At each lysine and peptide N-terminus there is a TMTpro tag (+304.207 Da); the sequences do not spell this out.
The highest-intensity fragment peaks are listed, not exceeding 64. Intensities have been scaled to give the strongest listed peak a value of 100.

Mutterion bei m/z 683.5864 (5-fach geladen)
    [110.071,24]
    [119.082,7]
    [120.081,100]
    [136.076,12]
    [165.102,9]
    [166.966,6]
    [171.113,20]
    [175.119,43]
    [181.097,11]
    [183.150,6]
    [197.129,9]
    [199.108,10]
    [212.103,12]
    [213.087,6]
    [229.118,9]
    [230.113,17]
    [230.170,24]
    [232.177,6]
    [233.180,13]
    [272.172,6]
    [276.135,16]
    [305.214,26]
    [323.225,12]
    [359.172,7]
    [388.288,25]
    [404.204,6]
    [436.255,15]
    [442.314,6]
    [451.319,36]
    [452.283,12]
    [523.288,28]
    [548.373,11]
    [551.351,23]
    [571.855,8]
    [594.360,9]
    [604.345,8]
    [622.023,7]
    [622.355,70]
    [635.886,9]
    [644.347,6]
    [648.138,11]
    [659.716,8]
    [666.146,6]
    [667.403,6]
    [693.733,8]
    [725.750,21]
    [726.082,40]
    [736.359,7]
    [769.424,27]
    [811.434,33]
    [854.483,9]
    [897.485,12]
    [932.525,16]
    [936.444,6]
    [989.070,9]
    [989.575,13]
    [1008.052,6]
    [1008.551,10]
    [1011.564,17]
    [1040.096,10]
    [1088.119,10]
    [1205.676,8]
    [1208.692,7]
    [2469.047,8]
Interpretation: MSVFQTQLPTLGVGALKPREEPNHR
Confidence: 90%
Formula: C139[13C]14H251N39[15N]4O42S
Theoretical neutral mass: 3412.8899 Da
Share of listed intensity explained: 59%
Bonds covered: 11 of 24
Source protein: Protein transport protein Sec24A (SEC24A, O95486)
Organism: Homo sapiens
Residues the ladder does not order: Q7-L8, P9-T10, G12-V13, G14-H24
Peak identities:
120.081,Imm-F
622.355,b3
175.119,y1
726.082,y17^3 13C
523.288,b2
769.424,b4
305.214,whole tag
110.071,Imm-H
725.750,y17^3
171.113,int(LG)
230.113,int(QT)
932.525,y14^2
276.135,int(FQ)
436.255,b1
989.575,y15^2 13C
212.103,int(PN)
897.485,b5
181.097,int(PT-18)
199.108,int(PT)
1088.119,y17^2
854.483,y12^2
594.360,a3
989.070,y15^2
659.716,y15^3
604.345,b3-18
1208.692,y19^2
622.023,y14^3

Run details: Organism: Homo sapiens. Experimental condition: strain: LNCaP; material: nuclear lysate. Digestion: trypsin. MS instrument: Orbitrap Exploris 480 | fragmentation: HCD.